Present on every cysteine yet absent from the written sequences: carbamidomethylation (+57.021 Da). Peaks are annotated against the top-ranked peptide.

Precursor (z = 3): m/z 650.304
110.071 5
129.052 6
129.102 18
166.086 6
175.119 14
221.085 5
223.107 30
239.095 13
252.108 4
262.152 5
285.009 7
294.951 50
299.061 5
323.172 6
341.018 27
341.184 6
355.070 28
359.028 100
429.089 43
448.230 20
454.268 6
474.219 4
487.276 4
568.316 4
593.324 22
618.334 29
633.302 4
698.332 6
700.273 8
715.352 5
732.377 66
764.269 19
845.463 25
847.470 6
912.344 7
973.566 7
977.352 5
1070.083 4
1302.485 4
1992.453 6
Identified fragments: y1 175.119 | y2 262.152 | y3 448.230 | y5 618.334 | y6 732.377 | y7 845.463 | y8 973.566 | y8++ 487.276 | y10++ 593.324 | b6 764.269 | y6-NH3 715.352 | b6-CH4SO 700.273 | b8-CH4SO 912.344 | a2 223.107 | int. PDK 341.184 | int. PDKL 454.268 | imm(H) 110.071
Rank 1: SYNHM(ox)DPDKLNGLWSR
Match confidence: confident
Matched intensity: 43%
Neutral mass: 1947.890 Da
Order not fixed by the main ion series: S1-D6, P7-D8, G12-L13

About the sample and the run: The origin of the sample is Homo sapiens. Ions fragmented via HCD.